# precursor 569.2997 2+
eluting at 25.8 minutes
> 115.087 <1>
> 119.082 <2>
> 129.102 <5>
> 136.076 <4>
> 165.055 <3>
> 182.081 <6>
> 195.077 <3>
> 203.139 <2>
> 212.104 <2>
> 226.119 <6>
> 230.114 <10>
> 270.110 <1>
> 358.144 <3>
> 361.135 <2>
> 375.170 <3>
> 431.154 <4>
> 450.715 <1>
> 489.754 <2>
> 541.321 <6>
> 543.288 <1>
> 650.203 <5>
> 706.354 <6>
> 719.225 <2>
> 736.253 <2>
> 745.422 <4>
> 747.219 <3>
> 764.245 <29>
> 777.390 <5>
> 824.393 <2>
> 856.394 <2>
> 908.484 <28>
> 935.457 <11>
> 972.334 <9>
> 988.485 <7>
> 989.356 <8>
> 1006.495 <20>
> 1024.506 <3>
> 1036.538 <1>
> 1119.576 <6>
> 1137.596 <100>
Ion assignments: y2 (203.139), y6 (745.422), y7 (908.484), y8 (1036.538), b2 (230.114), b7 (935.457), b8 (1006.495), b2-H2O (212.104), b3-H2O (375.170), b8-H2O (988.485), precursor (1137.596), internal-EREK (543.288), immonium Y (136.076)
Plausible peptides:
1. TQYEREKAL (0.99)
Elemental formula: C49H80N14O17
Calculated mass: 1136.5826 Da
Intensity explained: 60%
Precursor neutral mass: 1136.585 Da
Stretches of unproven order: E4-K7

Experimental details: Taxonomy: Homo sapiens. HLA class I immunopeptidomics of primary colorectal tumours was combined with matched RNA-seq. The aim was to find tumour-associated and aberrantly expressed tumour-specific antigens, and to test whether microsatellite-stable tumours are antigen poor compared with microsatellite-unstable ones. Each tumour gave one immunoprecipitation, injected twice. Note that the peptides were measured with no protease digestion. MS instrument: Orbitrap Ascend.